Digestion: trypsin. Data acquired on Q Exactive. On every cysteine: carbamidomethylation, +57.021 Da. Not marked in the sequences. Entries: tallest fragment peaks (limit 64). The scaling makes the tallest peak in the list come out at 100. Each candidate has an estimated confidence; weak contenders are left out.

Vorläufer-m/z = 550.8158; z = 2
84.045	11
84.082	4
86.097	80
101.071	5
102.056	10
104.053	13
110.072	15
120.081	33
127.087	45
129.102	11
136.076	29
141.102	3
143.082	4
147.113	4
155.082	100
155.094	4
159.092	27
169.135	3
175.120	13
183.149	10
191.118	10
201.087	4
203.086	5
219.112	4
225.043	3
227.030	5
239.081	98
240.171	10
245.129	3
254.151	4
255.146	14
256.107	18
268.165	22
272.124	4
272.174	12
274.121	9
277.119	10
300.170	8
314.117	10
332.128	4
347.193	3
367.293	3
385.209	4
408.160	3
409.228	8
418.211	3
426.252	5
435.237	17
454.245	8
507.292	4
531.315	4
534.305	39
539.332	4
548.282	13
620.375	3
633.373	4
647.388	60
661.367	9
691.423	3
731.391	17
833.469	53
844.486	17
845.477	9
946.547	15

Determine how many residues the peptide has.
Number of residues: 9.

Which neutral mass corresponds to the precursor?
1099.617 Da, obtained as 2 × (m/z − 1.00728).

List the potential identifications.
GPLWLVYPR (0.99)

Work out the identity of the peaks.
- 175.120: y1
- 272.174: y2
- 435.237: y3
- 534.305: y4
- 647.388: y5
- 833.469: y6
- 946.547: y7
- 155.082: b2
- 268.165: b3
- 454.245: b4
- 255.146: y2-NH3
- 418.211: y3-NH3
- 127.087: a2
- 240.171: a3
- 426.252: a4
- 300.170: int. LW
- 86.097: Imm-L/I
- 136.076: Imm-Y
- 159.092: Imm-W

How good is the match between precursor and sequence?
The error is -0.7 ppm relative to the theoretical m/z of 550.8162.

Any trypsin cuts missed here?
None present.

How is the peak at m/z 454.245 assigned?
Peak m/z 454.245 -> b4: the first 4 residues (GPLW), charge 1+.